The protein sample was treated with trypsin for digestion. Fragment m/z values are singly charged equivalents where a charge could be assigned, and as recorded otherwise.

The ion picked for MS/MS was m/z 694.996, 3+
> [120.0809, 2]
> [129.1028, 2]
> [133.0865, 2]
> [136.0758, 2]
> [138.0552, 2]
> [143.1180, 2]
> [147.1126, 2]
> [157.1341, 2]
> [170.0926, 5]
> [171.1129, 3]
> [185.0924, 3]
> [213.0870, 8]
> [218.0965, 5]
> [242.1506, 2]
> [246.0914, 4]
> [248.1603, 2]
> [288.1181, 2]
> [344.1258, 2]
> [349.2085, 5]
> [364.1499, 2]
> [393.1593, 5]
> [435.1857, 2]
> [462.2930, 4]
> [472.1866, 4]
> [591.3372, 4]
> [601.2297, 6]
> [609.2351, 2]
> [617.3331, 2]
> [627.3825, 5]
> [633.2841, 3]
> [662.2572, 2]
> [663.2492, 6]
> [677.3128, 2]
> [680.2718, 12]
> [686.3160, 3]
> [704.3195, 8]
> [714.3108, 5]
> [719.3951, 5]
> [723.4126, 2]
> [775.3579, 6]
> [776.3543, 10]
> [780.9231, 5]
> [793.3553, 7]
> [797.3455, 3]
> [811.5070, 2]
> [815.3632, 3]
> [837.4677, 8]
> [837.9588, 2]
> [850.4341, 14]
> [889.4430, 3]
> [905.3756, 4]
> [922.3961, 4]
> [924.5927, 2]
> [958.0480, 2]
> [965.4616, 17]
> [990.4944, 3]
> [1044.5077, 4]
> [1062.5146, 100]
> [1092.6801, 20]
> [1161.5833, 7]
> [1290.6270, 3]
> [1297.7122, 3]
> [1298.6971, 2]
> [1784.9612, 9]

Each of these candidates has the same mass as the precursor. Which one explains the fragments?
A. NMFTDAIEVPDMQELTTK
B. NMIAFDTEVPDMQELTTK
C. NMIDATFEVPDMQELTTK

Option A. Ion matches (b and y): 17 for A, 14 for B and 14 for C.

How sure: 99%
Identified fragments: 120.08 -> imm. F; 129.10 -> y(1)-H2O; 147.11 -> y(1); 185.09 -> int(PD-CO); 213.09 -> int(PD); 218.10 -> a(2); 246.09 -> b(2); 248.16 -> y(2); 288.12 -> int(TDA); 344.13 -> int(PDM); 349.21 -> y(3); 364.15 -> int(FTD); 393.16 -> b(3); 435.19 -> int(FTDA); 462.29 -> y(4); 472.19 -> int(PDMQ); 591.34 -> y(5); 601.23 -> int(PDMQE); 609.24 -> b(5); 662.26 -> b(6)-H2O; 663.25 -> b(6)-NH3; 680.27 -> b(6); 714.31 -> int(PDMQEL); 719.40 -> y(6); 793.36 -> b(7); 850.43 -> y(7); 905.38 -> b(8)-NH3; 922.40 -> b(8); 965.46 -> y(8); 1044.51 -> y(9)-H2O; 1062.51 -> y(9); 1161.58 -> y(10); 1290.63 -> y(11)